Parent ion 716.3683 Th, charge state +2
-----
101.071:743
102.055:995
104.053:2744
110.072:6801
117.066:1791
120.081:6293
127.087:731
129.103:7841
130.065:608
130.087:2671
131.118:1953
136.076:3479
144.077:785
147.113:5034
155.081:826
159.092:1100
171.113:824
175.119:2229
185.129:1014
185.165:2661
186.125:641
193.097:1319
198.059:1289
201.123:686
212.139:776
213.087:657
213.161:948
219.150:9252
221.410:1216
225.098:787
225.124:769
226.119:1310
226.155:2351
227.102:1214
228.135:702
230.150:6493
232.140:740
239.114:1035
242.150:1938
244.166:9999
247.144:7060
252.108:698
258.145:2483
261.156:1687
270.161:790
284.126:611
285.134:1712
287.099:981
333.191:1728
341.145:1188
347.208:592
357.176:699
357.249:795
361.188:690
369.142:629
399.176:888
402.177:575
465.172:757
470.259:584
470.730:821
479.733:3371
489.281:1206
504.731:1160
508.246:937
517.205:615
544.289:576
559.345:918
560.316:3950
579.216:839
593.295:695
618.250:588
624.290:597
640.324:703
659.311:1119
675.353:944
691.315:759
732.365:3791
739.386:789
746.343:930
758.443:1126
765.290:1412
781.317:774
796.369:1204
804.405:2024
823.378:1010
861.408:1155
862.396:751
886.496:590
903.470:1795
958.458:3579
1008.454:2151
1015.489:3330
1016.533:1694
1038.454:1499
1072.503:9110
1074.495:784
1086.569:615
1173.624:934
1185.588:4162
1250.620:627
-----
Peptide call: FVIGGPQ[Deamidated]GDAGVTGR
Confidence: confident
Modifications: deamidation on Q7; Calculated mass: 1430.7154 Da; Precursor error: +4.6 ppm; From protein: S-adenosylmethionine synthase isoform type-1 (MAT1A, Q00266); Protein positions: 250-264; Species: Homo sapiens; Neutral mass: 1430.722 Da; Residues whose order the peaks leave open: F1-V2, G8-D9, G11-V12
Peak identities:
219.150,a2
1072.503,y12
247.144,b2
120.081,immonium F
1185.588,y13
560.316,y6
732.365,y8
958.458,y10
479.733,y10 2+
1015.489,y11
258.145,int GVT
175.119,y1
333.191,y3
489.281,y5
341.145,int GGPQ[Deamidated]
861.408,y9
508.246,y11 2+
470.730,y10-H2O 2+
739.386,b8-H2O
232.140,y2
228.135,int IGG
593.295,y13 2+
284.126,int GPQ[Deamidated]

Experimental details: The sample under study is from Homo sapiens. Conditions of this sample: material: liver tissue; method: LC-MS/MS, Q Exactive HF. Protease for the digest: trypsin. The data were collected using HCD fragmentation.